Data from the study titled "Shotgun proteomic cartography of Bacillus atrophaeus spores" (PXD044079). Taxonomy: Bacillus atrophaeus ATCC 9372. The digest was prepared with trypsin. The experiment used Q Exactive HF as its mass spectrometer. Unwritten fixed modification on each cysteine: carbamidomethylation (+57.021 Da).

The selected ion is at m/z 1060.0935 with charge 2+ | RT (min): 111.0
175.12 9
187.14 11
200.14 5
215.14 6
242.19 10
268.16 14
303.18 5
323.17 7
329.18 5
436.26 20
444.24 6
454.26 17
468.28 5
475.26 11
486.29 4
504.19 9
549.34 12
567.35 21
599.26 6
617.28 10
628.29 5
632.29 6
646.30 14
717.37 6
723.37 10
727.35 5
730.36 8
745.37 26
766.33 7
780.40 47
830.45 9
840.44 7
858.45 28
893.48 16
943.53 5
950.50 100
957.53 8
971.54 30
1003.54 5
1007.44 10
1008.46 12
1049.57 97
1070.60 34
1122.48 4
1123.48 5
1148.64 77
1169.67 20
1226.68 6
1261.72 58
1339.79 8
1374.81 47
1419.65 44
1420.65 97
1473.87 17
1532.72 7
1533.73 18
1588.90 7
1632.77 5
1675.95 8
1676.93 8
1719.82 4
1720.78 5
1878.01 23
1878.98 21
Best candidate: IKSDSDVLLVVGIGGSYLGAR (high, 99%)
PTMs: none
Chemical formula: C94H159N25O30
Precursor error: +1.9 ppm
Share of listed intensity explained: 60%
Bond coverage: 15 of 20
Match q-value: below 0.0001
Protein match: Glucose-6-phosphate isomerase (pgi, A0ABM5M0D8)
Species: Bacillus atrophaeus
Stretches of unproven order: S3-D4, G15-L18, G19-A20
Marked peaks: y1 = 175.12; b2 = 242.19; y3 = 303.18; b4 = 444.24; b6-H2O = 628.29; b6 = 646.30; a7 = 717.37; y7 = 723.37; b7 = 745.37; y8 = 780.40; b8-H2O = 840.44; b8 = 858.45; y9 = 893.48; y10 = 950.50; b9 = 971.54; y20^2+ = 1003.54; y11 = 1049.57; b10 = 1070.60; y12 = 1148.64; b11 = 1169.67; y13 = 1261.72; y14 = 1374.81; y15 = 1473.87; y16 = 1588.90; y19 = 1878.01
Probable second peptide in the scan: ATIISVIPSIDTGVCDAQTR, 2+, precursor 1059.05. Ions: y4 = 475.26; b5 = 486.29; y10 = 1122.48; y13 = 1419.65; y14 = 1532.72